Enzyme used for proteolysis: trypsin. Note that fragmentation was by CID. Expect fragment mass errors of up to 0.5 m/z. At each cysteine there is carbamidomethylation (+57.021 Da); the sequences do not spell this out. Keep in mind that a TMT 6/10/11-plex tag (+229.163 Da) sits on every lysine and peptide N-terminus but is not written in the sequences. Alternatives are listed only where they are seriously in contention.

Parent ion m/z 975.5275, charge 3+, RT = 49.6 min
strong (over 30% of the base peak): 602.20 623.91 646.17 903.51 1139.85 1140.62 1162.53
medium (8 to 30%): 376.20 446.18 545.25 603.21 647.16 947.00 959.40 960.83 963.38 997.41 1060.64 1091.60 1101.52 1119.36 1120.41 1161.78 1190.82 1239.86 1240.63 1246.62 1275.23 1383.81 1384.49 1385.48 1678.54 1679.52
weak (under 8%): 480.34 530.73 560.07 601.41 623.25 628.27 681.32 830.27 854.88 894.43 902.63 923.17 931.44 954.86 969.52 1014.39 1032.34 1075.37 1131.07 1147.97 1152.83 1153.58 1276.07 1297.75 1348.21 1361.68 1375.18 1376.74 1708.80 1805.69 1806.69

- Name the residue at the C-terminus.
  Lysine, i.e. K.

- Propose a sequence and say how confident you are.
  TDVTPSTTSPPSYDSVTKPEK [99%]

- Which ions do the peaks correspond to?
  376.20: y1
446.18: b2
480.34: y4^2
530.73: y5^2
545.25: b3
602.20: y3
603.21: y3 13C
623.91: y7^2
628.27: b4-H2O
646.17: b4
647.16: b4 13C
681.32: y8^2
830.27: b6
854.88: y11^2
894.43: y12-H2O^2
903.51: y12^2
931.44: b7
947.00: y13^2
959.40: y4
969.52: p-H2O^3
997.41: y14^2
1014.39: b8-H2O
1032.34: b8
1060.64: y5
1091.60: y16^2
1101.52: b9-H2O
1119.36: b9
1120.41: b9 13C
1131.07: y17-H2O^2
1139.85: y17^2
1162.53: b18^2
1190.82: y18^2
1240.63: y19^2
1246.62: y7
1275.23: b20^2
1297.75: y20^2
1361.68: y8
1678.54: b14
1679.52: b14 13C
1708.80: y11
1805.69: y12
1806.69: y12 13C